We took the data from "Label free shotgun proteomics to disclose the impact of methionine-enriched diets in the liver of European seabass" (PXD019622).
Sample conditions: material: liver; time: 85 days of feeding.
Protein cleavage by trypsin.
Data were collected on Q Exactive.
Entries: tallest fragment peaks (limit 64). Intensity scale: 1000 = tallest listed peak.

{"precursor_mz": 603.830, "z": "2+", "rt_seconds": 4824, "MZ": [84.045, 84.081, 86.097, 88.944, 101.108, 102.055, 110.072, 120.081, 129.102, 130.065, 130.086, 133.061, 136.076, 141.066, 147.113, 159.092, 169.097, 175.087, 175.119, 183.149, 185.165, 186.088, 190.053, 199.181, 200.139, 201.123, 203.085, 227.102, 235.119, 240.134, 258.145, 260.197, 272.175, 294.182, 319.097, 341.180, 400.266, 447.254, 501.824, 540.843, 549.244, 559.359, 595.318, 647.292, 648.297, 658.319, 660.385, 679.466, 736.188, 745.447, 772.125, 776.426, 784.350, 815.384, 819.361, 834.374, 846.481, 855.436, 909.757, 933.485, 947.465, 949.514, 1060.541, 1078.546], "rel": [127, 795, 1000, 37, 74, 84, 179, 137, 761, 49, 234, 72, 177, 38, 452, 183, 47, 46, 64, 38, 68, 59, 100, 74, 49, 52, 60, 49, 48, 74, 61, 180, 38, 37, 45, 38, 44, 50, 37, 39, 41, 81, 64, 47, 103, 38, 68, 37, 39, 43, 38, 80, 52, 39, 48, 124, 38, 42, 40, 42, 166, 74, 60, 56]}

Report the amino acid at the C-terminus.
K, that is, lysine.

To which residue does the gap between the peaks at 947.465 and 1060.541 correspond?
With a residue mass of 113.084, leucine or isoleucine (L/I) matches the gap of 113.076.

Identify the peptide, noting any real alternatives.
1. KEQFDWLIK (prob. 0.99)

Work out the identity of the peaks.
y1 147.113; y2 260.197; y4 559.359; y7 949.514; y8 1078.546; b2 258.145; b5 648.297; b6 834.374; b7 947.465; b8 1060.541; y1-H2O 129.102; y1-NH3 130.086; b2-H2O 240.134; a1 101.108; precursor-NH3^2 595.318; E-H2O immonium 84.045; K-NH3 immonium 84.081; L/I immonium 86.097; E immonium 102.055; F immonium 120.081; W immonium 159.092

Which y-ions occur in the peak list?
y1, y2, y4, y7 and y8.

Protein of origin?
Prolyl endopeptidase (prep, A0A8C4HGG4), residues 639 to 647.